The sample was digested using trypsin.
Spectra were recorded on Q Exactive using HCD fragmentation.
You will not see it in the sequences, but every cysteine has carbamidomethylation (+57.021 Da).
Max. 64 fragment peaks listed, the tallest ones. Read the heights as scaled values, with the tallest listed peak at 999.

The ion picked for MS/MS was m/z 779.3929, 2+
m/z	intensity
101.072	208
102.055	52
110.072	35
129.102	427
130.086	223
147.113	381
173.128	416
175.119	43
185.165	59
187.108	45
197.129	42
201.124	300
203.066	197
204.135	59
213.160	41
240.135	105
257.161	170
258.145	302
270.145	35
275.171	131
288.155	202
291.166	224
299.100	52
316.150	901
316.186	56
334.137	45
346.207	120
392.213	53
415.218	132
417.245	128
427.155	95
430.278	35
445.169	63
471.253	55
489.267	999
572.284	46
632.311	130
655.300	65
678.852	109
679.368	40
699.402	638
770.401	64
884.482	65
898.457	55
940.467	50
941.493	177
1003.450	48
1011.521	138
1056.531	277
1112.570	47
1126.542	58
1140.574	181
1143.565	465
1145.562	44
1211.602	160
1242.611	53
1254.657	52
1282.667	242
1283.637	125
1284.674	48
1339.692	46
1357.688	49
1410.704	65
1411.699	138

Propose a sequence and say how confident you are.
SDIVSN[+0.9840]GGQPLPTSGK
Estimated confidence: 0.98

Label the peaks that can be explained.
147.113 = y_1; 204.135 = y_2; 291.166 = y_3; 392.213 = y_4; 489.267 = y_5; 699.402 = y_7; 884.482 = y_9; 471.253 = y_10++; 1056.531 = y_11; 1143.565 = y_12; 572.284 = y_12++; 203.066 = b_2; 316.150 = b_3; 415.218 = b_4; 129.102 = y_1-H2O; 130.086 = y_1-NH3; 187.108 = y_2-NH3; 1126.542 = y_12-NH3; 288.155 = a_3; 185.165 = IV-CO internal; 213.160 = IV internal; 101.072 = Q immonium

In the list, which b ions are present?
b2, b3 and b4.

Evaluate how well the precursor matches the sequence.
The calculated m/z is 779.3914, so the error is +1.9 ppm.

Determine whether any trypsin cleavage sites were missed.
Missed cleavages: none.

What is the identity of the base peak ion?
m/z 489.267: y_5, the last 5 residues (PTSGK), charge 1+.